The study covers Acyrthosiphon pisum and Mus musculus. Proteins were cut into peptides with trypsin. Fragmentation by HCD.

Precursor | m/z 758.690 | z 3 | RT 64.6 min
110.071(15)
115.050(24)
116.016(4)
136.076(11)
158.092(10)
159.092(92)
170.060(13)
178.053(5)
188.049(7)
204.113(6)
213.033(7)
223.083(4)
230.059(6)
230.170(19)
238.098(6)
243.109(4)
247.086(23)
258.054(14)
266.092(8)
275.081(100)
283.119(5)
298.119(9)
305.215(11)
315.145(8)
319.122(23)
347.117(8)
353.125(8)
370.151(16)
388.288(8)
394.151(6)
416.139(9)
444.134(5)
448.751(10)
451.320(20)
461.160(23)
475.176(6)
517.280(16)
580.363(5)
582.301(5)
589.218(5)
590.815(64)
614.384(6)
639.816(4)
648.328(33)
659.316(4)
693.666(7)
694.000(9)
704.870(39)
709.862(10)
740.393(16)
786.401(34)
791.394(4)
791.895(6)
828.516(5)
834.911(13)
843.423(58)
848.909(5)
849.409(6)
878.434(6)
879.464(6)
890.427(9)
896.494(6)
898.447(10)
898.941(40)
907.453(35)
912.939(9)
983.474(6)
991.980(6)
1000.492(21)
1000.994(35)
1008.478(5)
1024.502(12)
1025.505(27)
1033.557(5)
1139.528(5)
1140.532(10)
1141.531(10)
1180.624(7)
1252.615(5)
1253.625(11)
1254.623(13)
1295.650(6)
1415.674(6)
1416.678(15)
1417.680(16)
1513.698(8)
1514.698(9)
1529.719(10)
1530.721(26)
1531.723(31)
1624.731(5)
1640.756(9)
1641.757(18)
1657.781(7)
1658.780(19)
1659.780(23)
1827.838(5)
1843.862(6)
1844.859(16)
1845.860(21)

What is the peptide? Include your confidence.
NC[+57.0215]WQNYLDFHRC[+57.0215]EK[+304.2071] (99%)

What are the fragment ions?
451.320: y1 | 580.363: y2 | 740.393: y3 | 896.494: y4 | 448.751: y4^2+ | 1033.557: y5 | 517.280: y5^2+ | 1180.624: y6 | 590.815: y6^2+ | 1295.650: y7 | 648.328: y7^2+ | 704.870: y8^2+ | 786.401: y9^2+ | 843.423: y10^2+ | 907.453: y11^2+ | 1000.492: y12^2+ | 275.081: b2 | 461.160: b3 | 589.218: b4 | 879.464: y4-NH3 | 582.301: y6-NH3^2+ | 639.816: y7-NH3^2+ | 834.911: y10-NH3^2+ | 898.447: y11-H2O^2+ | 898.941: y11-NH3^2+ | 991.980: y12-NH3^2+ | 258.054: b2-NH3 | 444.134: b3-NH3 | 247.086: a2 | 243.109: QN internal | 315.145: WQ internal | 319.122: C[+57.0215]W-CO internal | 347.117: C[+57.0215]W internal | 475.176: C[+57.0215]WQ internal | 110.071: immonium H | 136.076: immonium Y | 159.092: immonium W | 305.215: intact tag | 1000.994: y12^2+ 13C

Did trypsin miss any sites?
Total missed: 1 (after R11).

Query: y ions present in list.
y1, y2, y3, y4, y5, y6, y7, y8, y9, y10, y11 and y12.

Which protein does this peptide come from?
Cytochrome c oxidase subunit 6B1 (Cox6b1, P56391, Mus musculus), residues 29 to 42.